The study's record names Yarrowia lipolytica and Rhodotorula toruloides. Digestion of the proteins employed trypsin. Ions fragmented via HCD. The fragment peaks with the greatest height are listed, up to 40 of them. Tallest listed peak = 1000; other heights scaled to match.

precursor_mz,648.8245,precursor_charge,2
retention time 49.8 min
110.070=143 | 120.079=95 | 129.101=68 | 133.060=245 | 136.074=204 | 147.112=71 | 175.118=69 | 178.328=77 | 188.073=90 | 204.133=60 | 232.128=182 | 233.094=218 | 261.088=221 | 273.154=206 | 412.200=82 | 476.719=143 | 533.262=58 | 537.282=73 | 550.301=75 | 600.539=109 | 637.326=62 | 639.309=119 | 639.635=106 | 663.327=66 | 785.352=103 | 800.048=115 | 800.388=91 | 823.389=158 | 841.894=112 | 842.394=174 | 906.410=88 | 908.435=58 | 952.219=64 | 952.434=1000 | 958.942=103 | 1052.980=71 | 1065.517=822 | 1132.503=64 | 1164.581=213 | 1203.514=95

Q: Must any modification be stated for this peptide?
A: Negative.

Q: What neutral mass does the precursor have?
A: First m/z − 1.00728, then × 2: 1295.634 Da.

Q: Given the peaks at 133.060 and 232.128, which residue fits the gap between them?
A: The residue matching the gap of 99.068 is valine (V), residue mass 99.068.

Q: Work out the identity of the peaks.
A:
y1: 133.060
y2: 232.128
b5: 550.301
b6: 637.326
b8: 823.389
b8(2+): 412.200
b9: 952.434
b9(2+): 476.719
b10: 1065.517
b10(2+): 533.262
b11: 1164.581
imm. H: 110.070

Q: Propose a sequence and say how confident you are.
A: HLEGLSGEEIVN (prob. 99%)

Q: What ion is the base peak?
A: m/z 952.434 corresponds to b9, i.e. the first 9 residues (HLEGLSGEE), charge 1+.

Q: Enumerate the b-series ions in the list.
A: b5, b6, b8, b9, b10 and b11.

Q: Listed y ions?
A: y1 and y2.